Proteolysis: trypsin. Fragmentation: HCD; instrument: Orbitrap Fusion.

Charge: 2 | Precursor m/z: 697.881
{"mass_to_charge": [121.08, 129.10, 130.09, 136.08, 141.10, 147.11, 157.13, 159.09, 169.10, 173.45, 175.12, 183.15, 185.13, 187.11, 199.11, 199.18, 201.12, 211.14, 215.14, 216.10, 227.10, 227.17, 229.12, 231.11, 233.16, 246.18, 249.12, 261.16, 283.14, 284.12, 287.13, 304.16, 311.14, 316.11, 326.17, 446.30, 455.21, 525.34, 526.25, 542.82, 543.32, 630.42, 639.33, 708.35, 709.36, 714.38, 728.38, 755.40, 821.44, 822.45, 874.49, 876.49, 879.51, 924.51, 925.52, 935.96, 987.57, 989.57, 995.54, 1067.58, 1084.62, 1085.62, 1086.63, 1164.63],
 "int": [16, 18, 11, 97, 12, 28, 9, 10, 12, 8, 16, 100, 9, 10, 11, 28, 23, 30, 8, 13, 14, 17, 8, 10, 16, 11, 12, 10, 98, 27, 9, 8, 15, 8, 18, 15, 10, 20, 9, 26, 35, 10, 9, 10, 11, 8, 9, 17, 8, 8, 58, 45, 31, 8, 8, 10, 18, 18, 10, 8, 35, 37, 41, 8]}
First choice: FYPIDEALSLVK [99%]
Mods: none
Monoisotopic mass: 1393.7493 Da
Neutral mass: 1393.747 Da
Order not shown by the fragments: F1-Y2, D5-E6, A7-L8, S9-L10
Marked peaks:
  129.10 y1-H2O+
  130.09 y1-NH3+
  136.08 Y immonium
  147.11 y1+
  246.18 y2+
  283.14 a2+
  311.14 b2+
  316.11 int(DEA)
  326.17 int(PID)
  446.30 y4+
  455.21 int(PIDE)
  526.25 int(PIDEA)
  542.82 y10++
  543.32 y10++ iso1
  630.42 y6+
  639.33 int(PIDEAL)
  874.49 y8+
  987.57 y9+
  1084.62 y10+
  1085.62 y10+ iso1
  1086.63 y10+ iso2